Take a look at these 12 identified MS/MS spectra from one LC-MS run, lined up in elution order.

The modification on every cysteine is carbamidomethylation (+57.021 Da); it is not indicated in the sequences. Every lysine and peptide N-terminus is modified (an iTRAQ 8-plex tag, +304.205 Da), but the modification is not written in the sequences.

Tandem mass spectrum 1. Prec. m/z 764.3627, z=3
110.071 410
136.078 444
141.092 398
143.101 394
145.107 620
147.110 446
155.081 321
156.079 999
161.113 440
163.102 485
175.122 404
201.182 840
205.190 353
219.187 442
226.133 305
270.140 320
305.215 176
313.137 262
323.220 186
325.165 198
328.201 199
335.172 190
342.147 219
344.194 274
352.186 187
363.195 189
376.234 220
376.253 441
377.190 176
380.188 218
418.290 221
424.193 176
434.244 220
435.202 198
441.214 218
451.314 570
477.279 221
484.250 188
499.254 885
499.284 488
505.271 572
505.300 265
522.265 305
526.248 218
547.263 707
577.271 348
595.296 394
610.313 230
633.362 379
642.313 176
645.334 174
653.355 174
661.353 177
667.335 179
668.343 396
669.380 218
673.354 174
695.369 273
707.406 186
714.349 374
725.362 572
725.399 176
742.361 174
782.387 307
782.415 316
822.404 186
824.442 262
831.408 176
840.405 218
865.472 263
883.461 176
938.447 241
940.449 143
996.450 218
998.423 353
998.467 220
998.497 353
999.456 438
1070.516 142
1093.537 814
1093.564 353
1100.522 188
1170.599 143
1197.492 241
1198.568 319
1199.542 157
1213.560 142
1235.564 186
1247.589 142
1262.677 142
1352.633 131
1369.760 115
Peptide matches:
  AEYGGTDAEPGPQSQPFVH | confident
Mods: only the fixed ones
Bonds covered: 10 of 18
Protein's organism: Arachis hypogaea
Fragment ions: 110.071 [imm. H] | 136.078 [imm. Y] | 156.079 [y1] | 305.215 [intact tag] | 376.253 [b1] | 505.300 [b2] | 668.343 [b3] | 714.349 [y6] | 782.387 [b5] | 883.461 [b6] | 998.467 [b7] | 1093.537 [y10] | 1198.568 [b9] | 1352.633 [b11]

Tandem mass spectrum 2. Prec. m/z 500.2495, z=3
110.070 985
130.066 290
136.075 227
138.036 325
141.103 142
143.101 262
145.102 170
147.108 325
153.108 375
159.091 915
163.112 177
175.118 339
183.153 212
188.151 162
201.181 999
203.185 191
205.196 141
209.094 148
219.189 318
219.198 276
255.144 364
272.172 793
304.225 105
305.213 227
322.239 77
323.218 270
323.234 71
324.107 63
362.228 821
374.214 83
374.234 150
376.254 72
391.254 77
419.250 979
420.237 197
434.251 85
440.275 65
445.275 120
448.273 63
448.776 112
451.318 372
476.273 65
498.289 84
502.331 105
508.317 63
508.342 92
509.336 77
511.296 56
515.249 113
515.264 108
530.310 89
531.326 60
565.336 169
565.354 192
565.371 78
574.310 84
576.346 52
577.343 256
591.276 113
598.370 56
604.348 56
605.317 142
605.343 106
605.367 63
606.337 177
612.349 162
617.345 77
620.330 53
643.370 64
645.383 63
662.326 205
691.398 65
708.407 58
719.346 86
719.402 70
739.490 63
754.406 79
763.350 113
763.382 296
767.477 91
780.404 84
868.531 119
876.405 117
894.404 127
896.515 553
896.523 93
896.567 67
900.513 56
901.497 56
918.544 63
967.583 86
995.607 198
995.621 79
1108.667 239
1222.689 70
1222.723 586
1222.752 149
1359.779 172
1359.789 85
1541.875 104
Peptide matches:
  NWMTFNEPR | confident
Mods: only the fixed ones
Bonds covered: 7 of 8
Protein's organism: Arachis hypogaea
Fragment ions: 159.091 [imm. W] | 175.118 [y1] | 255.144 [y2-NH3] | 272.172 [y2] | 305.213 [intact tag] | 391.254 [a1] | 419.250 [b1] | 515.264 [y4] | 577.343 [a2] | 605.343 [b2] | 662.326 [y5] | 719.346 [b3-NH3] | 763.382 [y6] | 876.405 [y7-H2O] | 894.404 [y7]

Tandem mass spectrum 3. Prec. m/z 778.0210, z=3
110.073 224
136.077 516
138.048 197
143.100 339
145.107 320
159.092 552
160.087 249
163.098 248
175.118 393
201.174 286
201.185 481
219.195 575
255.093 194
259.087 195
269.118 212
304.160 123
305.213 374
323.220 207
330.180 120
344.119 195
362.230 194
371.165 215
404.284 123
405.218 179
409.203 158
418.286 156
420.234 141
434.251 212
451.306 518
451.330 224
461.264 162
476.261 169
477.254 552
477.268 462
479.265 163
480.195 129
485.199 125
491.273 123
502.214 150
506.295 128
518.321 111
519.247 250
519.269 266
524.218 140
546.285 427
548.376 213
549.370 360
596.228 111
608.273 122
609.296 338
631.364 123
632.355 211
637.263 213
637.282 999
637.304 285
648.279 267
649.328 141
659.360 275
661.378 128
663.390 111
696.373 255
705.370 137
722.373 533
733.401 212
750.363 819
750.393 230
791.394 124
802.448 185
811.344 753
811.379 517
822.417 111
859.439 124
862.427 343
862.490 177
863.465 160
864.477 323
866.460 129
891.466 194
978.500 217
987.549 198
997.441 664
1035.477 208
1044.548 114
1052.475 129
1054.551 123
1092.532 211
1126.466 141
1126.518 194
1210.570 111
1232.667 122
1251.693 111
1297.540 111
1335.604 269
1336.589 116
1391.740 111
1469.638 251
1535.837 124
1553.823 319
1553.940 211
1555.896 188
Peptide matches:
  GDCIIDGGNEWYENTER | confident
Mods: only the fixed ones
Bonds covered: 15 of 16
Fragment ions: 136.077 [imm. Y] | 159.092 [imm. W] | 175.118 [y1] | 304.160 [y2] | 305.213 [intact tag] | 344.119 [int(DGGN)] | 362.230 [b1] | 477.268 [b2] | 502.214 [y4-NH3] | 519.247 [y4] | 609.296 [a3] | 637.282 [b3] | 648.279 [y5] | 722.373 [a4] | 750.363 [b4] | 811.344 [y6] | 863.465 [b5] | 978.500 [b6] | 997.441 [y7] | 1092.532 [b8] | 1126.466 [y8] | 1297.540 [y10] | 1335.604 [b10]

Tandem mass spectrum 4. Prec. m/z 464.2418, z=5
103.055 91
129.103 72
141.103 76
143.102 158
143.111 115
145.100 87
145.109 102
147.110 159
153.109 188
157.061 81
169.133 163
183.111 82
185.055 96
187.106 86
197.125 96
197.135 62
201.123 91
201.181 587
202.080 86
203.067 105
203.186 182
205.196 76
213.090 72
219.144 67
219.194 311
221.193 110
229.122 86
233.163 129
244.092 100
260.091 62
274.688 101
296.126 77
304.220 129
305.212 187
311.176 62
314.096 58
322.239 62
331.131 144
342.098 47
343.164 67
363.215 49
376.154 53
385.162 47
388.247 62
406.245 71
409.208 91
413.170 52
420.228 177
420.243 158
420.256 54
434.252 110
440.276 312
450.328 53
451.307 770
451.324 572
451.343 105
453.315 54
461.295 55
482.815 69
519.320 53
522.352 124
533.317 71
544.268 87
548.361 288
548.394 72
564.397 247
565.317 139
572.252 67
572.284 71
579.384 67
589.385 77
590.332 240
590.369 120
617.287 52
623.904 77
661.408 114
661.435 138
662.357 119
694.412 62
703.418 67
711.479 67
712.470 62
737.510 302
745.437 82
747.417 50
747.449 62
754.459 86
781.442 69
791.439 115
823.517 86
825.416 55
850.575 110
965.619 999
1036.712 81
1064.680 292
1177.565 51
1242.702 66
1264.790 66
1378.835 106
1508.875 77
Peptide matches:
  DLGIEDDDIFVSDGAK | fairly confident
Mods: only the fixed ones
Bonds covered: 8 of 15
Fragment ions: 420.243 [b1] | 451.324 [y1] | 522.352 [y2] | 533.317 [b2] | 579.384 [y3] | 694.412 [y4] | 781.442 [y5] | 1177.565 [b8]

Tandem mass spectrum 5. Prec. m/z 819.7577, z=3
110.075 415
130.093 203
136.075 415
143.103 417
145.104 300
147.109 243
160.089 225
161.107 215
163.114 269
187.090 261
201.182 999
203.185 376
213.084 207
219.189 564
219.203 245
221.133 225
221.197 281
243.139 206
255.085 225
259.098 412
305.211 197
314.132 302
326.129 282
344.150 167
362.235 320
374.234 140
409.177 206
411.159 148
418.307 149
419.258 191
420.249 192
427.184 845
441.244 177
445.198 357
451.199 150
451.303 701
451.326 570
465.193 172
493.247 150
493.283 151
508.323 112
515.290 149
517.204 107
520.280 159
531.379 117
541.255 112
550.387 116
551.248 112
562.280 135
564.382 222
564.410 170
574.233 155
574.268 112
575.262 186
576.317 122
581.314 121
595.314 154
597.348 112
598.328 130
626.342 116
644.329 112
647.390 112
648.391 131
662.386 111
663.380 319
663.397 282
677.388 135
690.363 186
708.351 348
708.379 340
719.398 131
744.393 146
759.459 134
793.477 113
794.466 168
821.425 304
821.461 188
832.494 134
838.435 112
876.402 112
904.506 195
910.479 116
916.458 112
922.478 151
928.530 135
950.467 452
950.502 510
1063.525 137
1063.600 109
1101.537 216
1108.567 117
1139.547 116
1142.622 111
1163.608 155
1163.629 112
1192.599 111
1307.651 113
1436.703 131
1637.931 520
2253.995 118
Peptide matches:
  GMSQLELEDEVQDDLK | fairly confident
Mods: only the fixed ones
Bonds covered: 12 of 15
Fragment ions: 362.235 [b1] | 451.326 [y1] | 493.283 [b2] | 564.410 [y2] | 690.363 [b4-H2O] | 708.379 [b4] | 794.466 [y4] | 821.461 [b5] | 904.506 [y5-H2O] | 950.502 [b6] | 1063.600 [b7] | 1192.599 [b8] | 1307.651 [b9] | 1436.703 [b10]

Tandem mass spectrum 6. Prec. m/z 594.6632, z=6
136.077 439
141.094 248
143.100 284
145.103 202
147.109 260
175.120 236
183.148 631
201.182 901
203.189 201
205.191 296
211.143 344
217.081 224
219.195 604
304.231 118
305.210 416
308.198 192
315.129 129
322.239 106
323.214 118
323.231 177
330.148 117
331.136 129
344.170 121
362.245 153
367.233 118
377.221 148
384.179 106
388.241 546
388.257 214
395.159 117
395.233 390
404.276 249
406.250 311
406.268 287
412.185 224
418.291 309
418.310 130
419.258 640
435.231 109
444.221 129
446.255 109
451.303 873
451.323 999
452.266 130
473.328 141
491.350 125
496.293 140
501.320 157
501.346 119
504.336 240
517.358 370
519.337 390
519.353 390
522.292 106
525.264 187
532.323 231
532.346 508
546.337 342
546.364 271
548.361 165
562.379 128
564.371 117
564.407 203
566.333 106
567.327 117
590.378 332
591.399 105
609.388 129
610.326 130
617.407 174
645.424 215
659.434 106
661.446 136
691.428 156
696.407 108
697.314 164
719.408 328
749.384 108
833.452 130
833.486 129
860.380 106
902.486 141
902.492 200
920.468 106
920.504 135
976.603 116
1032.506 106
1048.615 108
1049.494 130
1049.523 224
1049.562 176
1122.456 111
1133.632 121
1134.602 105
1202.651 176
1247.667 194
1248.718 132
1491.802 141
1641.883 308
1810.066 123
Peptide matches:
  TLAENSELVPPLSPGQEIIRPIENPIK | fairly confident
Mods: only the fixed ones
Bonds covered: 10 of 26
Fragment ions: 388.257 [y4^2] | 406.268 [b1] | 451.323 [y1] | 491.350 [a2] | 519.337 [b2] | 562.379 [a3] | 564.407 [y2] | 590.378 [b3] | 661.446 [y3] | 833.452 [b5] | 902.486 [b6-H2O] | 920.504 [b6] | 1032.506 [b7-NH3] | 1049.523 [b7] | 1491.802 [b25-NH3^2]

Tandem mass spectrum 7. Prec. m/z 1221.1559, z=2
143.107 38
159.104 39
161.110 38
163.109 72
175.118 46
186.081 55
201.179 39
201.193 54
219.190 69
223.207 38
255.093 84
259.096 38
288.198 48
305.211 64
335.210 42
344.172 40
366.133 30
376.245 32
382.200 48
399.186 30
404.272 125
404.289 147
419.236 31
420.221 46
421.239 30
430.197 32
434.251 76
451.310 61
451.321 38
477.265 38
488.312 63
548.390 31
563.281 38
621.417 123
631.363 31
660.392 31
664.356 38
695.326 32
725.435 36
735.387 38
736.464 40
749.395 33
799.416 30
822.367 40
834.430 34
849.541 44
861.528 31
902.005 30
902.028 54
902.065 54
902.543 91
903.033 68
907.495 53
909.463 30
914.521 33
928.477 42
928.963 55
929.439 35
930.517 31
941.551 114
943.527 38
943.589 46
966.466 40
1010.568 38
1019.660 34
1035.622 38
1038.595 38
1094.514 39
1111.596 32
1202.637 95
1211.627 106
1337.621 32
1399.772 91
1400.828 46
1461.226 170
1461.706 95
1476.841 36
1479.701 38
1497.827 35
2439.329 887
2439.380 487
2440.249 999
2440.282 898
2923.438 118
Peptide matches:
  EETATEEEAQGIIDGLK | fairly confident
Mods: only the fixed ones
Bonds covered: 11 of 16
Fragment ions: 434.251 [b1] | 451.321 [y1] | 621.417 [y3] | 664.356 [b3] | 735.387 [b4] | 736.464 [y4] | 849.541 [y5] | 1019.660 [y7] | 1094.514 [b7] | 1476.841 [y11] | 1479.701 [b11]

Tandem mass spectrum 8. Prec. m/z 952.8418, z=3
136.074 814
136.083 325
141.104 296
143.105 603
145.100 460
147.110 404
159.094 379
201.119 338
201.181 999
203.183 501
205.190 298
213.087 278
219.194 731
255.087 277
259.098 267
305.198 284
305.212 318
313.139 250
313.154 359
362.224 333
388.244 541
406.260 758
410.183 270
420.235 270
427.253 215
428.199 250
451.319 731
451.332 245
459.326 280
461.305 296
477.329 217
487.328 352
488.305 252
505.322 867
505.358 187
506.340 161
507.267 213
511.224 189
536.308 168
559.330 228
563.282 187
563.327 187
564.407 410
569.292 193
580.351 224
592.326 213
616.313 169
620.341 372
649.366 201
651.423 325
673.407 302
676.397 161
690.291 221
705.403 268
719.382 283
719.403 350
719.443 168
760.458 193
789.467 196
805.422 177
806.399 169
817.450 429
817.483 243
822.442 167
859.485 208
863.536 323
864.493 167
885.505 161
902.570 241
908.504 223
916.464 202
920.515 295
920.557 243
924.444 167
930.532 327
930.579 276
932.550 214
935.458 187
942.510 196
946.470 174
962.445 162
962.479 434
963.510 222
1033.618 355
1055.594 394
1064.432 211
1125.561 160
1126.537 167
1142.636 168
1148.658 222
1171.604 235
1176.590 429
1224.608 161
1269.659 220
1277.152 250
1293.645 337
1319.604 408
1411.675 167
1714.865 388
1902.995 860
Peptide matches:
  EWVQDYVSLYYPTDNDLK | confident
Mods: only the fixed ones
Bonds covered: 9 of 17
Fragment ions: 136.074 [imm. Y] | 159.094 [imm. W] | 305.212 [intact tag] | 406.260 [a1] | 451.319 [y1] | 564.407 [y2] | 620.341 [b2] | 719.403 [b3] | 908.504 [y5] | 962.479 [b5] | 1125.561 [b6] | 1224.608 [b7] | 1269.659 [y8] | 1293.645 [b8-H2O] | 1714.865 [y12-NH3]

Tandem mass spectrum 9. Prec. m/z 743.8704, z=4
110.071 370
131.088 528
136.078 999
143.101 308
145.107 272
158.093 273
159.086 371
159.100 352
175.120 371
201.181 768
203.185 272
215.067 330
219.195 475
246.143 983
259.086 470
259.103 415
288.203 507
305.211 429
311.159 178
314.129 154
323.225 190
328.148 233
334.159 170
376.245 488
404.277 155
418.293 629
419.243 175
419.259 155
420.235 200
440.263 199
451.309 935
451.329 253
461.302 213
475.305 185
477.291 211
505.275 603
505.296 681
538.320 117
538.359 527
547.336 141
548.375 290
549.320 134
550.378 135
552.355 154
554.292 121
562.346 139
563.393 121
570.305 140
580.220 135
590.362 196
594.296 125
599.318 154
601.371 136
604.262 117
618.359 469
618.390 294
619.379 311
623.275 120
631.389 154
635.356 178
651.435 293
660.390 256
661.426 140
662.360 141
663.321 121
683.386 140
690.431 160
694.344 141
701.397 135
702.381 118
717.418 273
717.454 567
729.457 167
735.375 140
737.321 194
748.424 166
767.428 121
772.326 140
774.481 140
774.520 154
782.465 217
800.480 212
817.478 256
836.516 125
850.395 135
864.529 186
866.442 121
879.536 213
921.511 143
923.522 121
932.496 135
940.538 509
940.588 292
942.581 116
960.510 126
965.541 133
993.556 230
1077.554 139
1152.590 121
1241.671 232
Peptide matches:
  AEIVFEGDGGGYYAWSSPMLSK | fairly confident
Mods: only the fixed ones
Bonds covered: 9 of 21
Protein's organism: Arachis hypogaea
Fragment ions: 136.078 [imm. Y] | 376.245 [b1] | 440.263 [y5^2] | 477.291 [a2] | 505.296 [b2] | 538.359 [y2] | 651.435 [y3] | 717.454 [b4] | 782.465 [y4] | 836.516 [a5] | 864.529 [b5] | 879.536 [y5] | 993.556 [b6]

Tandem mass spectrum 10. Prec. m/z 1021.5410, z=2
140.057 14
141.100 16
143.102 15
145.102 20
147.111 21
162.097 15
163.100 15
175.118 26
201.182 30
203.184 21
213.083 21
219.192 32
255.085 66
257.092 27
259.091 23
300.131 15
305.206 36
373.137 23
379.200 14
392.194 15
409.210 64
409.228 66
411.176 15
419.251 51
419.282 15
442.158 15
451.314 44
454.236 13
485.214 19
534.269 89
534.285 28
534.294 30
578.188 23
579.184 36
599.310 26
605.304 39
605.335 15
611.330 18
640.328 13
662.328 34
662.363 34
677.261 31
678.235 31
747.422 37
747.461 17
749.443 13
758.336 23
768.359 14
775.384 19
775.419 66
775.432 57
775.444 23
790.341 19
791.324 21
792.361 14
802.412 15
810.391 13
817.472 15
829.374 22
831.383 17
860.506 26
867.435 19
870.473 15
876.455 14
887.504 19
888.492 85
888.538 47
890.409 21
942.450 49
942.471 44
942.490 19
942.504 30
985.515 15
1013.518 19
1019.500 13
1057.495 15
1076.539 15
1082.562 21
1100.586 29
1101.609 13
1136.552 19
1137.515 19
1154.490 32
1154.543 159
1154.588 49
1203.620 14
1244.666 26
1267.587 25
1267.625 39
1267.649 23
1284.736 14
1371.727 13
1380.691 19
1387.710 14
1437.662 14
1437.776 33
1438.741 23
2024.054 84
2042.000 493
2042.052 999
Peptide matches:
  NDAGLLPDLASFDSFR | confident
Mods: only the fixed ones
Bonds covered: 13 of 15
Fragment ions: 175.118 [y1] | 392.194 [y3-NH3] | 409.210 [y3] | 419.251 [b1] | 534.285 [b2] | 605.304 [b3] | 662.328 [b4] | 747.422 [a5] | 758.336 [y6] | 775.419 [b5] | 829.374 [y7] | 860.506 [a6] | 888.492 [b6] | 942.471 [y8] | 1057.495 [y9] | 1082.562 [b8-H2O] | 1100.586 [b8] | 1136.552 [y10-H2O] | 1137.515 [y10-NH3] | 1154.543 [y10] | 1267.625 [y11] | 1267.649 [b10-NH3] | 1371.727 [b11] | 1380.691 [y12]

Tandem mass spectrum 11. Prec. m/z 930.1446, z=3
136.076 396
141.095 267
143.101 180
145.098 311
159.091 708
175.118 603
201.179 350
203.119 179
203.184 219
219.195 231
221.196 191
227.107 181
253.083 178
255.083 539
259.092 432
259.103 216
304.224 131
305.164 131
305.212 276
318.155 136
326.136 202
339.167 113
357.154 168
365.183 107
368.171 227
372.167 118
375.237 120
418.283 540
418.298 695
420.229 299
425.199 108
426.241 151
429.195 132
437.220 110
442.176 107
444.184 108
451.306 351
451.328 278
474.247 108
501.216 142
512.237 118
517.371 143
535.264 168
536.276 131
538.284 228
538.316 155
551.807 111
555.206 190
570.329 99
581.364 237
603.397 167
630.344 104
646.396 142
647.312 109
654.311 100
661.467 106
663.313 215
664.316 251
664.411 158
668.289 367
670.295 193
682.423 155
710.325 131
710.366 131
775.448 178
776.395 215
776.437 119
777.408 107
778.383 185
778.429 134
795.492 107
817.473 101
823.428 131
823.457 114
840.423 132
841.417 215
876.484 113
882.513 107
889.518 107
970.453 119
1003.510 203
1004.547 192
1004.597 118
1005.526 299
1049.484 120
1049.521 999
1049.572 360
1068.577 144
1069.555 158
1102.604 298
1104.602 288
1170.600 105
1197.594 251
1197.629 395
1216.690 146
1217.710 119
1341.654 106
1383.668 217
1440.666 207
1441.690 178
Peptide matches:
  LYTLSADEWENIPEIGDYSLR | confident
Mods: only the fixed ones
Bonds covered: 10 of 20
Fragment ions: 136.076 [imm. Y] | 159.091 [imm. W] | 175.118 [y1] | 305.212 [intact tag] | 318.155 [y5-H2O^2] | 375.237 [y3] | 418.298 [b1] | 512.237 [int(PEIGD)] | 581.364 [b2] | 795.492 [b4] | 823.428 [y7] | 882.513 [b5] | 1049.521 [y9] | 1068.577 [b7] | 1197.629 [b8]

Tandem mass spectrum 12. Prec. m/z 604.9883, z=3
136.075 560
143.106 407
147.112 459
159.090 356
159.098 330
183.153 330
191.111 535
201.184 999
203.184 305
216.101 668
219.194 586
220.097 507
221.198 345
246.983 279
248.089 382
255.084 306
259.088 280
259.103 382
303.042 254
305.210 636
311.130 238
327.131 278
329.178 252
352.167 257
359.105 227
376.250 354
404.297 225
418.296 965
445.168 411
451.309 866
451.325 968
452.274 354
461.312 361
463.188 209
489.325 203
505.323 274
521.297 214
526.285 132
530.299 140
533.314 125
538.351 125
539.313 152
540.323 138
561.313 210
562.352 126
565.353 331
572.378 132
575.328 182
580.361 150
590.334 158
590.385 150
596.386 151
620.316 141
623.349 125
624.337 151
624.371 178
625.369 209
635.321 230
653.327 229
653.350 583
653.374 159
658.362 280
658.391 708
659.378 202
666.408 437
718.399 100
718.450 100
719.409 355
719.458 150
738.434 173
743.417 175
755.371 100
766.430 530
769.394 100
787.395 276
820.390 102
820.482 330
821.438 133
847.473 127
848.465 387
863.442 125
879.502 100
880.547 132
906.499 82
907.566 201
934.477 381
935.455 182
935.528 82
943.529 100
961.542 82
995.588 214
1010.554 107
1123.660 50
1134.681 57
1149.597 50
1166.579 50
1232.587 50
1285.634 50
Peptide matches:
  FSNLIFEPLWSR | fairly confident
Mods: only the fixed ones
Bonds covered: 8 of 11
Protein's organism: Arachis hypogaea
Fragment ions: 159.090 [imm. W] | 216.101 [y3-NH3^2] | 305.210 [intact tag] | 452.274 [b1] | 521.297 [b2-H2O] | 539.313 [b2] | 561.313 [y4] | 625.369 [a3] | 653.350 [b3] | 658.362 [y5] | 738.434 [a4] | 766.430 [b4] | 769.394 [y6-H2O] | 787.395 [y6] | 879.502 [b5] | 934.477 [y7]

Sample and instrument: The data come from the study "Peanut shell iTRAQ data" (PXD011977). Taxon: Arachis hypogaea. Sample details: run type: fraction series; material: shell; extract: high-pH reversed-phase peptide fraction; itraq channels: mixed treatment conditions. Digestion: trypsin. Analysis was carried out on TripleTOF 5600.